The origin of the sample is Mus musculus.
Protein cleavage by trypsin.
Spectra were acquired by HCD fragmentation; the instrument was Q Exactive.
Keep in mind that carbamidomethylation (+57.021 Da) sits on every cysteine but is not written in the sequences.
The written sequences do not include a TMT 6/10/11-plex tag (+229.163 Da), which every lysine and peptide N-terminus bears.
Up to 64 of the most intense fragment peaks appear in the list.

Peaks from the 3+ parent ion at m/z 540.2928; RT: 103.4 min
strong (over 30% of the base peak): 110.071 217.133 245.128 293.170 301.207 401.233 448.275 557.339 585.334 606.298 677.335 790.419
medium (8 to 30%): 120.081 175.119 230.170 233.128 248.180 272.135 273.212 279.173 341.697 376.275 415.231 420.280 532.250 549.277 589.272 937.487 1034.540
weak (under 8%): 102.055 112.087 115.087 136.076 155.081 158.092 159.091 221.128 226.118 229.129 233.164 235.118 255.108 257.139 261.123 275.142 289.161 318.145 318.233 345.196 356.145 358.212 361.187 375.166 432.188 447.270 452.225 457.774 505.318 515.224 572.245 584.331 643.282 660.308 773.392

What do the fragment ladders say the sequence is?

The precursor's neutral mass is 1617.857 Da, given m/z 540.2928 and charge 3+.

Take water plus a proton (19.018) as the start and read the y series from the C-terminus:
y1 175.119: +156.101 = R
y2 289.161: +114.042 = N
y3 452.225: +163.064 = Y
y4 549.277: +97.052 = P
y5 606.298: +57.021 = G
y6 677.335: +71.037 = A
y7 790.419: +113.084 = L/I
y8 937.487: +147.068 = F
y9 1034.540: +97.053 = P
Going from the last y ion to the whole peptide (MH+): 584.32 = unidentified residues

The b ladder begins at 1.007 (a proton) and is read from the N-terminus:
b1 301.207: +300.200 = A with the terminal +229.16
b2 448.275: +147.068 = F
b3 585.334: +137.059 = H

The matching peptide is AFHPFIAGPYNR; 1617.862 Da is its calculated mass. The mass differences alone cannot distinguish L from I.

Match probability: 0.99
Marked peaks: 110.071: imm H; 112.087: imm R-NH3; 120.081: imm F; 136.076: imm Y; 155.081: GP internal; 158.092: y1-NH3; 175.119: y1; 217.133: PF-CO internal; 226.118: AGP internal; 230.170: tag ion; 233.128: PY-CO internal; 235.118: HP internal; 245.128: PF internal; 261.123: PY internal; 272.135: y2-NH3; 273.212: a1; 275.142: y4++; 289.161: y2; 293.170: b3++; 301.207: b1; 318.145: GPY internal; 341.697: b4++; 358.212: PFI internal; 375.166: PYN internal; 415.231: b5++; 420.280: a2; 432.188: GPYN internal; 448.275: b2; 452.225: y3; 532.250: y4-NH3; 549.277: y4; 557.339: a3; 584.331: b9++; 585.334: b3; 589.272: y5-NH3; 606.298: y5; 660.308: y6-NH3; 677.335: y6; 773.392: y7-NH3; 790.419: y7; 937.487: y8; 1034.540: y9